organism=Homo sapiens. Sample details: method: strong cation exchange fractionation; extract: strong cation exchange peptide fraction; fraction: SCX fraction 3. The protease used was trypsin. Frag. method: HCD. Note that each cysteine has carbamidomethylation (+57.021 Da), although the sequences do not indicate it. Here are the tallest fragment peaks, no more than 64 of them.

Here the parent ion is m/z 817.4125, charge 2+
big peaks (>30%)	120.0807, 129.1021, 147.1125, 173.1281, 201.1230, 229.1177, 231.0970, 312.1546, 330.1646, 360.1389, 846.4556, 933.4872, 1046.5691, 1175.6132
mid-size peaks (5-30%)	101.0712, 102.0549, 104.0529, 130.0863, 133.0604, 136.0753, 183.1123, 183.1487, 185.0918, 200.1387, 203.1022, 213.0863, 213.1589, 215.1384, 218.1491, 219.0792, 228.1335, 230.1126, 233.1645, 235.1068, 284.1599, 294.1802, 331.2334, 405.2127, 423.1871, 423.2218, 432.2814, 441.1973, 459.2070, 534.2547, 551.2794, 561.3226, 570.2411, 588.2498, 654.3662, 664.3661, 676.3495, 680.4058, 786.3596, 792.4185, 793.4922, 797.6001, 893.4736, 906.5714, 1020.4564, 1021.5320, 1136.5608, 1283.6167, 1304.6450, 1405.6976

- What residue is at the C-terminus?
  K (lysine).

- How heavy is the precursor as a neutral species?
  From (m/z − 1.00728) × 2 we get 1632.810 Da.

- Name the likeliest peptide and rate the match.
  * N[Deamidated]LTEELSGLDETIAK (0.99)

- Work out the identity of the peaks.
  y1 = 147.1125 | y2 = 218.1491 | y3 = 331.2334 | y4 = 432.2814 | y5 = 561.3226 | y6 = 676.3495 | y8 = 846.4556 | y9 = 933.4872 | y10 = 1046.5691 | y11 = 1175.6132 | y12 = 1304.6450 | y13 = 1405.6976 | b2 = 229.1177 | b3 = 330.1646 | b4 = 459.2070 | b5 = 588.2498 | y1-H2O = 129.1021 | y1-NH3 = 130.0863 | y2-H2O = 200.1387 | b3-H2O = 312.1546 | b4-H2O = 441.1973 | b5-H2O = 570.2411 | a2 = 201.1230 | int. TE-CO = 203.1022 | int. TE-H2O = 213.0863 | int. LT = 215.1384 | int. TE = 231.0970 | int. TEE = 360.1389 | imm. E = 102.0549

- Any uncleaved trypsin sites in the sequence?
  Missed cleavages: none.

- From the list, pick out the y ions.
  y1, y2, y3, y4, y5, y6, y8, y9, y10, y11, y12 and y13.

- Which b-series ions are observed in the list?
  b2, b3, b4 and b5.